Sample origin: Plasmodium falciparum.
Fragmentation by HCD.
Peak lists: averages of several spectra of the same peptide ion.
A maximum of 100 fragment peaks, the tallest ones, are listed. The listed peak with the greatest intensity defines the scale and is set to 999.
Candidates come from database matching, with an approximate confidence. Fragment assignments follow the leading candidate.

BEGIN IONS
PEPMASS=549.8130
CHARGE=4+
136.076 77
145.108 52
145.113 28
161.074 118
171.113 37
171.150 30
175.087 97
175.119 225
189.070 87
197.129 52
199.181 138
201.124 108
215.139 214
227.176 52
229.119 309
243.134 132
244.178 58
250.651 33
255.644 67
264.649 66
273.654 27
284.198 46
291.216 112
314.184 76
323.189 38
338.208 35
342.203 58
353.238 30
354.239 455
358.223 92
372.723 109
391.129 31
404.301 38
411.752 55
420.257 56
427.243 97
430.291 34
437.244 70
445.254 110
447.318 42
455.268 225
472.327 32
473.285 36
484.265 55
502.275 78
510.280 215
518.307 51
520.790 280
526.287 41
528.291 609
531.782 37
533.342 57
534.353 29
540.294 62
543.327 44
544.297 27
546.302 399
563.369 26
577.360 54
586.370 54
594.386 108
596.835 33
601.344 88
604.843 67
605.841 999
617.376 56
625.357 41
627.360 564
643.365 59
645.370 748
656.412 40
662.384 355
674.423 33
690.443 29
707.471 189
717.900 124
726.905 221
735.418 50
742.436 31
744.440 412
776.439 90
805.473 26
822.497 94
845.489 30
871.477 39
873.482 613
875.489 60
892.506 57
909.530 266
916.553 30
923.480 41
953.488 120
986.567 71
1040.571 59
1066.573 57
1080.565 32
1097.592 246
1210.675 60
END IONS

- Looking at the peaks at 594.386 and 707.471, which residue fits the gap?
  Observed difference: 113.085. Matching residue: leucine or isoleucine (L/I). Residue mass: 113.084.

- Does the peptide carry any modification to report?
  Yes, the peptide has an iTRAQ 4-plex tag on the N-terminus and an iTRAQ 4-plex tag on K16.

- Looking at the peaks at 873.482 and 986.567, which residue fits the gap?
  Gap 113.085: leucine or isoleucine (L/I), residue mass 113.084.

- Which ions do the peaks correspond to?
  605.841 y9^2, 645.370 b5, 873.482 b7, 528.291 b4-H2O, 627.360 b5-H2O, 354.239 y4^2, 744.440 b6, 546.302 b4, 662.384 y10^2, 229.119 int(VE), 520.790 y7^2, 909.530 y6, 1097.592 y8, 175.119 y1, 455.268 y6^2, 726.905 y11^2, 215.139 int(EL-CO), 707.471 y4, 199.181 int(LL-CO), 243.134 int(EL), 717.900 y11-H2O^2, 161.074 int(GM-CO), 445.254 b3, 201.124 int(TV), 594.386 y3, 427.243 b3-H2O, 822.497 y5, 358.223 b2, 776.439 y12^2, 189.070 int(GM), 986.567 b8, 540.294 y8-H2O^2, 1210.675 y9, 1040.571 y7, 244.178 b1, 342.203 int(VEL), 892.506 y6-NH3, 617.376 a5, 411.752 y5^2, 577.360 y3-NH3, 145.108 whole tag, 227.176 int(LL), 518.307 a4, 284.198 int(LLG), 447.318 y2, 171.113 int(LG), 430.291 y2-NH3, 596.835 y9-H2O^2, 1080.565 y8-NH3, 391.129 int(GMSD), 845.489 a7, 690.443 y4-NH3, 805.473 y5-NH3

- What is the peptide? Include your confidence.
  1. [iTRAQ4plex]-VNSTVVELLGMSDLFK[iTRAQ4plex]R (prob. 99%)

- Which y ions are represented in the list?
  y1, y2, y3, y4, y5, y6, y7, y8, y9, y10, y11 and y12.